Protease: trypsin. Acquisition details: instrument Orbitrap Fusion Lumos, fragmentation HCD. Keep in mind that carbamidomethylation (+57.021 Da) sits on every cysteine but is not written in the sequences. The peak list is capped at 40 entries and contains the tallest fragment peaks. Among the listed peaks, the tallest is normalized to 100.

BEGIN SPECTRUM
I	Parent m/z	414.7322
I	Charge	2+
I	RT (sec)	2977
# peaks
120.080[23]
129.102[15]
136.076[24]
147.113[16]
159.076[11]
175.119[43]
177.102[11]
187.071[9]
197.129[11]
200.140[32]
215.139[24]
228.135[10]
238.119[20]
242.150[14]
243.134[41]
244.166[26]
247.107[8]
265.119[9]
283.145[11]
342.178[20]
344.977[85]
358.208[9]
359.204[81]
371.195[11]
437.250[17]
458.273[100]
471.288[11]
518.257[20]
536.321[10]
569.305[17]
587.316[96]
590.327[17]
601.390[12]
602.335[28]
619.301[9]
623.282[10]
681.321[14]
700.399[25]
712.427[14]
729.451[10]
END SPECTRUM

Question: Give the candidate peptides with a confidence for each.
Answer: GALEVPSR
Probability correct: 99%

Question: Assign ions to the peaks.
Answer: 175.12 is y1; 359.20 is y3; 458.27 is y4; 587.32 is y5; 700.40 is y6; 242.15 is b3; 371.20 is b4; 342.18 is y3-NH3; 569.31 is y5-H2O; 197.13 is int. VP; 215.14 is int. LE-CO; 243.13 is int. LE

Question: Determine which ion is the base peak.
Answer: That peak, m/z 458.273, is y4: the last 4 residues (VPSR), charge 1+.